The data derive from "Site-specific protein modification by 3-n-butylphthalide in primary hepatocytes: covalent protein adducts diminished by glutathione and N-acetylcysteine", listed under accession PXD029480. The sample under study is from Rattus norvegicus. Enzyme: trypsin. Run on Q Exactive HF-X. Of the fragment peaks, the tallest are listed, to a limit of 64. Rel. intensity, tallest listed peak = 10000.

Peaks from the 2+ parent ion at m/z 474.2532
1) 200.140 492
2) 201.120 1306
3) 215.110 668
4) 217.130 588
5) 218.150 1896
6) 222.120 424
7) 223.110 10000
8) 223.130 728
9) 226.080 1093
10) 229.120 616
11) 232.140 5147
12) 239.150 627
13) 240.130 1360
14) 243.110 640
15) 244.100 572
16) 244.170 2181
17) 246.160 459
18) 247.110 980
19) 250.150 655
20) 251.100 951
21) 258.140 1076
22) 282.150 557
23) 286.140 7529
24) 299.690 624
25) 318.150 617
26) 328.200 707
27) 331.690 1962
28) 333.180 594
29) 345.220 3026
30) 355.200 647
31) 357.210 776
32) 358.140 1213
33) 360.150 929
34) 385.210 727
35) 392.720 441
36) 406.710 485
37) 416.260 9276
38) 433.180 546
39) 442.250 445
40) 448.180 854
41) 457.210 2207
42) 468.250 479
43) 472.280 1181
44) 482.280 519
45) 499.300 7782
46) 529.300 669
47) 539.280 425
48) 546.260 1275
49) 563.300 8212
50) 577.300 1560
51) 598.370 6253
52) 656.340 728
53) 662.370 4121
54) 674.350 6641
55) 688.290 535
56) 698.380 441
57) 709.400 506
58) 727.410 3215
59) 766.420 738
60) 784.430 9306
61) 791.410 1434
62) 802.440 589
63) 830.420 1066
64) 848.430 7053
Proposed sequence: VGEVM[Oxidation]AIGR
How sure: high, 99%
Other candidates: none close
Modifications: oxidation on M5
Calculated monoisotopic mass: 946.4906 Da
Mass error: +1.3 ppm
Matched intensity: 64%
Bond coverage: 7 of 8
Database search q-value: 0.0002
Organism: Rattus norvegicus
Measured neutral mass: 946.492 Da
Specificity: one end was not made by the enzyme
Ion assignments: y2 = 232.140, y3 = 345.220, y4 = 416.260, y5 = 563.300, y5^2+ = 282.150, y6 = 662.370, y6^2+ = 331.690, y7 = 791.410, y8 = 848.430, b3 = 286.140, b4 = 385.210, y2-17 = 215.110, y3-17 = 328.200, y5-64 = 499.300, y5-17 = 546.260, y6-64 = 598.370, y6-64^2+ = 299.690, y7-64 = 727.410, y8-64 = 784.430, y8-18 = 830.420, b6-64 = 539.280, a3 = 258.140, int(EV) = 229.120, int(VM[Oxidation]) = 247.110, int(VM[Oxidation]A) = 318.150